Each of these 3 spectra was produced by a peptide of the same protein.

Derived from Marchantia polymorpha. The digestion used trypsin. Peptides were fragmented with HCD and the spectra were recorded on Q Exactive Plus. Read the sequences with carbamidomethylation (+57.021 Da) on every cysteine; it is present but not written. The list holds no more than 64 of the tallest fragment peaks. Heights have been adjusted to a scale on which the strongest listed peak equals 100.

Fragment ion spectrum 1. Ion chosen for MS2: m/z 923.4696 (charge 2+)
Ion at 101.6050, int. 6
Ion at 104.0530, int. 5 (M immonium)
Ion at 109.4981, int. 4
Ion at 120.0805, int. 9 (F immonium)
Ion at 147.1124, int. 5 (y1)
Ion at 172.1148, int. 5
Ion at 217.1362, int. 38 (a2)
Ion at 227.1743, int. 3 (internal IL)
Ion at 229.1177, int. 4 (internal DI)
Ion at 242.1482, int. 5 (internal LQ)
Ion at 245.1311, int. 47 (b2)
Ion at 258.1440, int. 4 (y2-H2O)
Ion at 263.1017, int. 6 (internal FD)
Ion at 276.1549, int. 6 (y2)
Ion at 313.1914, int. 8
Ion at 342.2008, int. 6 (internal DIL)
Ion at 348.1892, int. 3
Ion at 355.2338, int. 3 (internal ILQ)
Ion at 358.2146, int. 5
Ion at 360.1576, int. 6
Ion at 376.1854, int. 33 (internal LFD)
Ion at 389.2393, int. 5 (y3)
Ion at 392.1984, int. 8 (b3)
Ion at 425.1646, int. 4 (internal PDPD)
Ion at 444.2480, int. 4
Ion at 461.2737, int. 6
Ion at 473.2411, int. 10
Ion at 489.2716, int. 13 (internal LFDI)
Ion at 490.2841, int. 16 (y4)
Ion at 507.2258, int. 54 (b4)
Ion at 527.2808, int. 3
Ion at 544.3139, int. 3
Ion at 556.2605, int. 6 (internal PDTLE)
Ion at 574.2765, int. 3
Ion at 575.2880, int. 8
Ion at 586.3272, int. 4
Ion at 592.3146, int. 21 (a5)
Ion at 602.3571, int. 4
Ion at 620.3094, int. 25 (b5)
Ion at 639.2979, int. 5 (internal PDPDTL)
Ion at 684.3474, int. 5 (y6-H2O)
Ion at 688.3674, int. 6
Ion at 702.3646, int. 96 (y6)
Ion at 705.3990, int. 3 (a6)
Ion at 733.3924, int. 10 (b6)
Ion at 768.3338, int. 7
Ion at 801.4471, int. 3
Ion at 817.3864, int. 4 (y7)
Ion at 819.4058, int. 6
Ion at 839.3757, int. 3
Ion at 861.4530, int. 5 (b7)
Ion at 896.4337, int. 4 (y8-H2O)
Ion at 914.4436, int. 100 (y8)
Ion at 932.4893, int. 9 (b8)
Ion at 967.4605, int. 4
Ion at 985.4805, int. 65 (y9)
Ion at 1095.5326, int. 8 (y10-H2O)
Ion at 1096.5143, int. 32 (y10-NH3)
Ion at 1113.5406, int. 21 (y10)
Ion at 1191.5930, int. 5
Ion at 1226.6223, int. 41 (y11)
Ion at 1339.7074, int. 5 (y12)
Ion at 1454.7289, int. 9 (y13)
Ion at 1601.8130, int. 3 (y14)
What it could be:
  MLFDILQAPDPDTLEK	very high

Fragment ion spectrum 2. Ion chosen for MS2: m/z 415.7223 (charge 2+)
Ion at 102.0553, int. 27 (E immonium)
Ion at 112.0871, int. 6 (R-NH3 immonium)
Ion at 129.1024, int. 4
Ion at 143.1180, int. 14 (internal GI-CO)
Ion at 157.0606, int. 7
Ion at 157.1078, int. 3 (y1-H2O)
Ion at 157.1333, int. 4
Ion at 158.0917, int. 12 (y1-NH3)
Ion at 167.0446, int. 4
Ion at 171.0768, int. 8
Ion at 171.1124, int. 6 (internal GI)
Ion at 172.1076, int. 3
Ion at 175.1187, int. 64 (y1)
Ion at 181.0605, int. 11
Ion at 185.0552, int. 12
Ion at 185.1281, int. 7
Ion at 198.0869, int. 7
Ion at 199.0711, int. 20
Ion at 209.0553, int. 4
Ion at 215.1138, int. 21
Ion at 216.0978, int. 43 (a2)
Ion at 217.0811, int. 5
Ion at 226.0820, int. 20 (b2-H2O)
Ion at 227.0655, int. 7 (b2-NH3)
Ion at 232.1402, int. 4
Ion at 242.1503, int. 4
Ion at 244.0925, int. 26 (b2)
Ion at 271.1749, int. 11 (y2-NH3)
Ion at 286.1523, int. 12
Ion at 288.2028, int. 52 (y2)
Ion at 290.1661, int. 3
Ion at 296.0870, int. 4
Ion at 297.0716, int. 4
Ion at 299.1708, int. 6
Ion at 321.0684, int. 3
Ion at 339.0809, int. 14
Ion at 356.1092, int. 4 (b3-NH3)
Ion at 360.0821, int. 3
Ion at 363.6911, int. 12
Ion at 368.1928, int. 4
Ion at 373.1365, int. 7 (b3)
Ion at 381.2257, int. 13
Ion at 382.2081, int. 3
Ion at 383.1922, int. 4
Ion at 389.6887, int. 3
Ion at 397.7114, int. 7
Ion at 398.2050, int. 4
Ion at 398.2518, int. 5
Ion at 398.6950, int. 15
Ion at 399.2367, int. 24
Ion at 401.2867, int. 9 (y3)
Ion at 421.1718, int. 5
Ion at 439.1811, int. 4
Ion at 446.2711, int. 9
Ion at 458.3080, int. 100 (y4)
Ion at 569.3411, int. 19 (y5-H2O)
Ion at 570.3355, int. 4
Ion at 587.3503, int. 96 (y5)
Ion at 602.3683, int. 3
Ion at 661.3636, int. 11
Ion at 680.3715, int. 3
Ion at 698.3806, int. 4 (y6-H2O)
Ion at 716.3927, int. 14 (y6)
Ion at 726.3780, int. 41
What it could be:
  NEEGILR	very high

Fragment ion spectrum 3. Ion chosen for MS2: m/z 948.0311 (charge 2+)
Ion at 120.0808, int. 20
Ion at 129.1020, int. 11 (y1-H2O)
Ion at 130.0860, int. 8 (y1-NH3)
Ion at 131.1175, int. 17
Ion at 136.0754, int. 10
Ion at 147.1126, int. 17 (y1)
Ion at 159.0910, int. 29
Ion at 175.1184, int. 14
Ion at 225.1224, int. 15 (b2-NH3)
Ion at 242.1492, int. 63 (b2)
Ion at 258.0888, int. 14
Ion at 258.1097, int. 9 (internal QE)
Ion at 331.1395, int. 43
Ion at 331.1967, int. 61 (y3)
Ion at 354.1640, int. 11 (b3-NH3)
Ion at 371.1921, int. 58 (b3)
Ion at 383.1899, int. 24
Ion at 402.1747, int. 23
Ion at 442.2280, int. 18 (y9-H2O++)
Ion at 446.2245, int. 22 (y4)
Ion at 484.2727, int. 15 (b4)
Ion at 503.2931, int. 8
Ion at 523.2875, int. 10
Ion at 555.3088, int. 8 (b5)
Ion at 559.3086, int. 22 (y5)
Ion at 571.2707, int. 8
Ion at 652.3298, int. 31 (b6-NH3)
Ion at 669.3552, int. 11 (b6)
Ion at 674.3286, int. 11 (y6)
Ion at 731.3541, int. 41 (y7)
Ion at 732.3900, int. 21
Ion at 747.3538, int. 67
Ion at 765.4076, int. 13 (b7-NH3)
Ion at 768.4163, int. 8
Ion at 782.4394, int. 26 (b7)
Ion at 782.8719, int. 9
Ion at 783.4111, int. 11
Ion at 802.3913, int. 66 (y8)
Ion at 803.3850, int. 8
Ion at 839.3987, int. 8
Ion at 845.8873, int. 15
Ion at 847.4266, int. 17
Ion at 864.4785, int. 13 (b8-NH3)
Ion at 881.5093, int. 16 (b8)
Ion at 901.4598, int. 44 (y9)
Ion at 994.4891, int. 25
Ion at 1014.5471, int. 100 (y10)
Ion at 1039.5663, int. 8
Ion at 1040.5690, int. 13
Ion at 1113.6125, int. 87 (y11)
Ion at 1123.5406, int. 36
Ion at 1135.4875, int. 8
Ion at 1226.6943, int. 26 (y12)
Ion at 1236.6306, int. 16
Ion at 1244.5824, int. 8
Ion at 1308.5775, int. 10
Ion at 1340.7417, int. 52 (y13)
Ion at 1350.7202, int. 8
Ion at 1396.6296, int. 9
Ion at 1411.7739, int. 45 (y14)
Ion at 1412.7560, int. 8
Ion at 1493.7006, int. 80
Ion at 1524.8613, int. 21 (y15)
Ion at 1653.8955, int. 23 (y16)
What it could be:
  LQELANLVLVAGDIDPSK	very high
Likely interfering peptide: SGWAPCIEFDTQGAVTR (2+), giving y1 175.1184, b3 331.1395, b4 402.1747, y5 503.2931, y8 847.4266, y9 994.4891, y10 1123.5406, y13 1493.7006

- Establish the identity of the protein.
  Sucrose synthase (MARPO_0122s0057, A0A2R6W9W3).

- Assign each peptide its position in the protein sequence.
  MLFDILQAPDPDTLEK (250-265), NEEGILR (366-372), LQELANLVLVAGDIDPSK (595-612).

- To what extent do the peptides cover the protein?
  That is 41 of 832 residues, so 5%.